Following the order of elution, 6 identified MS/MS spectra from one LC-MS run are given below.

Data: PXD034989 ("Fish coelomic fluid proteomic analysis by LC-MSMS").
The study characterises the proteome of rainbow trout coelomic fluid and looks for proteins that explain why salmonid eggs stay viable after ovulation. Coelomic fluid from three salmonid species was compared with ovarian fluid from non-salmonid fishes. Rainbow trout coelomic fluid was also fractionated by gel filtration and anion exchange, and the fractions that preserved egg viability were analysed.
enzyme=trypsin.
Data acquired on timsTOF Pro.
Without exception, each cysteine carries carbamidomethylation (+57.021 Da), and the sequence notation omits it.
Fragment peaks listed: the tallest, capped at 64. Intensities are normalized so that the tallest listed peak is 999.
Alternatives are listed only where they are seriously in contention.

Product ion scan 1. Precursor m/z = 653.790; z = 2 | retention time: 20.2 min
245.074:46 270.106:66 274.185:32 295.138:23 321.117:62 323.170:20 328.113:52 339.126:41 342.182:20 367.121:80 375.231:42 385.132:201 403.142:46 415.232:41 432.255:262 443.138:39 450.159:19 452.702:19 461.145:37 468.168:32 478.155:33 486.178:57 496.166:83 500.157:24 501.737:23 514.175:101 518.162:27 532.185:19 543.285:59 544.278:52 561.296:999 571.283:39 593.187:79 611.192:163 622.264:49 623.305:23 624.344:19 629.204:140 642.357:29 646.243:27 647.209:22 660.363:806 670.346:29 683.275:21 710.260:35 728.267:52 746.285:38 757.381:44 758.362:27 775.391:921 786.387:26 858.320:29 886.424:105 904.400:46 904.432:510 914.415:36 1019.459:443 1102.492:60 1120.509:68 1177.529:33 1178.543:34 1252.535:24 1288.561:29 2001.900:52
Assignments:
274.185,y2 +VR
375.231,y3 +T
432.255,y4 +G
561.296,y5 +E
660.363,y6 +V
775.391,y7 +D
904.432,y8 +E
1019.459,y9 +D
1120.509,y10 +T
1177.529,y11 +G
403.142,b4
532.185,b5 +E
647.209,b6 +D
746.285,b7 +V
415.232,y4-NH3
543.285,y5-H2O
642.357,y6-H2O
757.381,y7-H2O
758.362,y7-NH3
886.424,y8-H2O
1102.492,y10-H2O
270.106,b3-H2O
385.132,b4-H2O
514.175,b5-H2O
629.204,b6-H2O
728.267,b7-H2O
245.074,int(DE)
461.145,int(TDED)
1178.543,y11 iso1
Interpretation: EGTDEDVEGTVR
Estimated confidence: very strong
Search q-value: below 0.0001

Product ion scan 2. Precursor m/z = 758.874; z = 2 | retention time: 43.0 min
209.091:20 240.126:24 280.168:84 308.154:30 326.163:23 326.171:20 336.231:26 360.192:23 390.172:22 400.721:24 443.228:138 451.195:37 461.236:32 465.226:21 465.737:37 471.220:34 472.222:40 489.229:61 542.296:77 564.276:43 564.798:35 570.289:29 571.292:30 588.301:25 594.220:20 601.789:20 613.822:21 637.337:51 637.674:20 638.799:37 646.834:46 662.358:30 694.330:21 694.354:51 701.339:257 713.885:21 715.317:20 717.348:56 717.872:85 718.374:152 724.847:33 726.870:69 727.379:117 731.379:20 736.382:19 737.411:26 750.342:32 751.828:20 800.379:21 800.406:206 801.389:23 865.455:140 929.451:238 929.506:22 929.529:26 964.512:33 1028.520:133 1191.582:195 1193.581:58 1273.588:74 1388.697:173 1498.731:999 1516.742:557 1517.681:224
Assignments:
451.195,y3 +M(ox)ER
564.276,y4 +I
701.339,y5 +H
800.406,y6 +V
929.451,y7 +E
465.226,y7++
1028.520,y8 +V
1191.582,y9 +Y
694.354,y11++ +PV
326.171,b3 +EPV
489.229,b4 +Y
588.301,b5 +V
717.348,b6 +E
637.337,y5-CH4SO
865.455,y7-CH4SO
662.358,y11-CH4SO++
209.091,b2-H2O
471.220,b4-H2O
570.289,b5-H2O
461.236,a4
1516.742,p
360.192,int(PVY)
Interpretation: EPVYVEVHIM(ox)ER
Estimated confidence: very strong
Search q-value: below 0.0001

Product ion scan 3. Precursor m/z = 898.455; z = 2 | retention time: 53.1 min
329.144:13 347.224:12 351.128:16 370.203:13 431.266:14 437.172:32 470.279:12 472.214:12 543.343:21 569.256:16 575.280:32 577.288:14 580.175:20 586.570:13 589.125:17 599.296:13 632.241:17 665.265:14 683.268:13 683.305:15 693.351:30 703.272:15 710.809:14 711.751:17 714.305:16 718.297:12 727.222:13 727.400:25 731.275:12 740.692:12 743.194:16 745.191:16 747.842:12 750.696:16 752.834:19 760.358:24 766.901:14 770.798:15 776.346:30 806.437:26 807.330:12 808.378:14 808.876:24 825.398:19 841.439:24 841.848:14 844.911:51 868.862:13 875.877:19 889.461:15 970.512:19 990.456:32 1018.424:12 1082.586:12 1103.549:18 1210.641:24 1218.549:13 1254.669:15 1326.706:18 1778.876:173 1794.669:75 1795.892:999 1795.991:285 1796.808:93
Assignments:
347.224,y3 +SLK
693.351,y6 +QMS
806.437,y7 +L
1082.586,y9 +LY
1210.641,y10 +Q
472.214,b4
714.305,b6 +NQ
990.456,b8 +LY
1103.549,b9 +L
825.398,b14++
760.358,b13-NH3++
889.461,p-H2O++
1795.892,p
Interpretation: DNNKNQLYLQMSSLK
Estimated confidence: strong
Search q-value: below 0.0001

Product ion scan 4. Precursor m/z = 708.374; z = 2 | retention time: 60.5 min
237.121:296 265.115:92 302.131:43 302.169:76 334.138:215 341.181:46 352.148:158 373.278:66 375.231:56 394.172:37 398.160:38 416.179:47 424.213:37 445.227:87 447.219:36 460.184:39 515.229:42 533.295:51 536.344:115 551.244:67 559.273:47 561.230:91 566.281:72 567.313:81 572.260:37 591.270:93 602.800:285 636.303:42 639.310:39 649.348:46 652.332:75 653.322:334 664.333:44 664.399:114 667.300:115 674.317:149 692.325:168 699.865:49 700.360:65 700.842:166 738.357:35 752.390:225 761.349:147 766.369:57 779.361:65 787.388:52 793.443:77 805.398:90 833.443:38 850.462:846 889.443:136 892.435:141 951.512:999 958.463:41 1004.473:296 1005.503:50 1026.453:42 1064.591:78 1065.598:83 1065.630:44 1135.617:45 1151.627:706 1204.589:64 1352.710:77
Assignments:
373.278,y3 +ILK
536.344,y4 +Y
664.399,y5 +Q
793.443,y6 +E
850.462,y7 +G
951.512,y8 +T
1064.591,y9 +L
1151.627,y10 +S
265.115,b2 +TY
352.148,b3 +S
566.281,b5 +LT
833.443,y7-NH3
567.313,y10-H2O++
334.138,b3-H2O
447.219,b4-H2O
237.121,a2
699.865,p-NH3++
302.169,int(SLT)
416.179,int(TGEQ)
700.360,p-NH3++ iso1
1065.598,y9 iso1
Interpretation: TYSLTGEQYILK
Estimated confidence: very strong
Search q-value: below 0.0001

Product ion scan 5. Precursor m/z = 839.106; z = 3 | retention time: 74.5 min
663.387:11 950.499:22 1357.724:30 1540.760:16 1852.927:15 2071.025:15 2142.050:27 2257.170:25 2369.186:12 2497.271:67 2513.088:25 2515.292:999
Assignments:
663.387,y6
1357.724,y12
950.499,y17++
1852.927,b16
2071.025,b18 +FA
2142.050,b19 +A
2369.186,b21 +VQ
2515.292,p
Interpretation: KMNELGEEVKPHFEAIFAAVQK
Estimated confidence: strong
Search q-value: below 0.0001

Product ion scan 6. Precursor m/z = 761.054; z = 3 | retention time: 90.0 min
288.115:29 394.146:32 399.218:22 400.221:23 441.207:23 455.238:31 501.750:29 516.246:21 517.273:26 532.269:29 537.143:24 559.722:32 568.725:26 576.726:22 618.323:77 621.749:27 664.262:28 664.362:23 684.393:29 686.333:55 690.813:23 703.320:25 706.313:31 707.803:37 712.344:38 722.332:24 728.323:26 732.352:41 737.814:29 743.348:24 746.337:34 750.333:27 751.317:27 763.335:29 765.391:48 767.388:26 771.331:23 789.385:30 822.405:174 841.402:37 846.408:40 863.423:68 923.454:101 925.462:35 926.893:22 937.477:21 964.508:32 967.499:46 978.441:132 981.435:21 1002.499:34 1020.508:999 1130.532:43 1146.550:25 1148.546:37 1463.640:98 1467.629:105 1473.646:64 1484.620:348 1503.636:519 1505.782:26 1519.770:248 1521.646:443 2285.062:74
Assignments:
517.273,y4
618.323,y5 +T
765.391,y6 +F
822.405,y7 +G
923.454,y8 +T
1020.508,y9 +P
288.115,b3 +TDA
750.333,b7
863.423,b8 +L
978.441,b9 +D
1148.546,b11 +IG
1002.499,y9-H2O
501.750,y9-H2O++
686.333,b7-CH4SO
1130.532,b11-H2O
722.332,a7
Interpretation: TDATM(ox)TILDIGIPTGFTVENR
Estimated confidence: very strong
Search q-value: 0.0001